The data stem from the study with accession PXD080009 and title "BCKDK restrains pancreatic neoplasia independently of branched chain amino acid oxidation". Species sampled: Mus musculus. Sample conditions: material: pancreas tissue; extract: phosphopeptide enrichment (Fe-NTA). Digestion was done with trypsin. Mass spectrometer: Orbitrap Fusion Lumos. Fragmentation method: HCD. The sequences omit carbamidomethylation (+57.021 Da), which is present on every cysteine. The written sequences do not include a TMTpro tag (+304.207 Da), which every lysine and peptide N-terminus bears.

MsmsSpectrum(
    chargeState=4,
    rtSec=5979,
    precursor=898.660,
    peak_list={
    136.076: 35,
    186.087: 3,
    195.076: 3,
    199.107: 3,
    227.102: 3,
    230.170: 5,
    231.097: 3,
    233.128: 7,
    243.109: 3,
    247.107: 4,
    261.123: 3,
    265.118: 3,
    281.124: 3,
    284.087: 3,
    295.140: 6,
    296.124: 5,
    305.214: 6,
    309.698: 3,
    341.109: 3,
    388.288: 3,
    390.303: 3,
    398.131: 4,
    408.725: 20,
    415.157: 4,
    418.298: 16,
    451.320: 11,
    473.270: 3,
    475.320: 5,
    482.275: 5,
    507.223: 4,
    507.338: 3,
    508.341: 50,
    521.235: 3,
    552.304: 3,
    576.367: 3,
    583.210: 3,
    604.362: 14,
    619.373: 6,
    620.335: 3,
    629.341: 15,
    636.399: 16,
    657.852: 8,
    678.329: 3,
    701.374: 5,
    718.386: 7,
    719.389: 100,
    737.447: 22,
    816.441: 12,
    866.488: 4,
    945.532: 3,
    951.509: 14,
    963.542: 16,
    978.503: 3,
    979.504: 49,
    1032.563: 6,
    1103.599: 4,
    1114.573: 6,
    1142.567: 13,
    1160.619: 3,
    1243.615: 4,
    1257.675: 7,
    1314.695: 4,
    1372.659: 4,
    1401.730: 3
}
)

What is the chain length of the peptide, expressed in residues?
Length: 29 residues.

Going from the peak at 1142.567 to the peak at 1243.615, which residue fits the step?
Measured gap 101.048 versus residue mass 101.048: a match to threonine (T).

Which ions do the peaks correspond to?
451.32 y1 +K, 508.34 y2 +G, 636.40 y3 +Q, 737.45 y4 +T, 866.49 y5 +E, 963.54 y6 +P, 482.28 y6^2, 678.33 y10^2, 418.30 b1 +L, 475.32 b2 +G, 604.36 b3 +E, 719.39 b4 +D, 816.44 b5 +P, 979.50 b6 +Y, 1142.57 b7 +Y, 1243.62 b8 +T, 1372.66 b9 +E, 619.37 y3-17, 945.53 y6-18, 473.27 y6-18^2, 1032.56 y7-98, 1103.60 y8-98, 552.30 y8-98^2, 1160.62 y9-98, 1257.68 y10-98, 629.34 y10-98^2, 1314.70 y11-98, 657.85 y11-98^2, 1401.73 y12-98, 701.37 b4-18, 390.30 a1, 576.37 a3, 951.51 a6, 1114.57 a7, 186.09 internal GQ, 199.11 internal PE-28, 227.10 internal PE, 231.10 internal TE, 233.13 internal PY-28, 243.11 internal GGQ, 247.11 internal YT-18, 261.12 internal PY, 265.12 internal YT, 136.08 imm Y, 305.21 cleaved tag

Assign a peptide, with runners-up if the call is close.
LGEDPYYTENGGGQGYSSGPGAS(+79.97)PETQGK
Posterior probability: 90%
Could also be: none found

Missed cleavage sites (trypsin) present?
Zero missed sites.

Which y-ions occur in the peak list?
y1, y2, y3, y4, y5, y6 and y10.